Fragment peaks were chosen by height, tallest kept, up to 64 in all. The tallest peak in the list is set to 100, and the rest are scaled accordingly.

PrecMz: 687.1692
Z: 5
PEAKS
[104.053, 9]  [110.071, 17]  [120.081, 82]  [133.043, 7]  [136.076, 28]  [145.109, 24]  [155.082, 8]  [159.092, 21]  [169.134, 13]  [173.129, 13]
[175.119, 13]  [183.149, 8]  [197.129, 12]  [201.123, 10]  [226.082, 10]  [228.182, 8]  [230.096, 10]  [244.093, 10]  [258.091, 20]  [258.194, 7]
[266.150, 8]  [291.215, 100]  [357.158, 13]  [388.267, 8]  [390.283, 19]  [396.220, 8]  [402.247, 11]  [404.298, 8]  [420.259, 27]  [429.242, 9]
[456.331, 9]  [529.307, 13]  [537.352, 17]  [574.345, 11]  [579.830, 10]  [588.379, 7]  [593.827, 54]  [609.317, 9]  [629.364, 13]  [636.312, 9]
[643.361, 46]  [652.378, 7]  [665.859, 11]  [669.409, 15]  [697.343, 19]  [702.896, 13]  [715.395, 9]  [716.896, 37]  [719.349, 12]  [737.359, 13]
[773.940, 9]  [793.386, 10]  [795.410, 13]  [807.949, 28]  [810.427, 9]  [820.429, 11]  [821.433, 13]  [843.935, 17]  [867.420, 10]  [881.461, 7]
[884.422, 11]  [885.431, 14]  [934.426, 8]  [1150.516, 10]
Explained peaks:
- imm(H), 110.071
- imm(F), 120.081
- imm(C(cam)), 133.043
- cleaved tag, 145.109
- int LS-CO, 173.129
- int LS, 201.123
- int PC(+57.02)-CO, 230.096
- int PC(+57.02), 258.091
- y1+, 291.215
- int PC(+57.02)V, 357.158
- y2+, 390.283
- b8+++, 396.220
- int K(+144.10)E, 402.247
- b9+++, 429.242
- b7++, 529.307
- y3+, 537.352
- b8++, 593.827
- y10++, 609.317
- b9++, 643.361
- y11++, 665.859
- y12++, 715.395
- b10++, 716.896
- y13++, 795.410
- b12-H2O++, 807.949
- y14++, 843.935
Proposed peptide: (+144.10)-GFHGIK(+144.10)EEVFLSIPC(+57.02)VLGQSGITDFVK(+144.10) with a sodium ion in place of a proton (+21.982 Da); the site is not settled
Estimated confidence: 40%
Alternatives: none found

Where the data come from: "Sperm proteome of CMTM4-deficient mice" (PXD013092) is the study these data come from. Sampled organism(s): Mus musculus. Sample conditions: material: sperm; itraq mix: Cmtm4 knockout and wild type. Digestion was done with trypsin. Instrument | Q Exactive.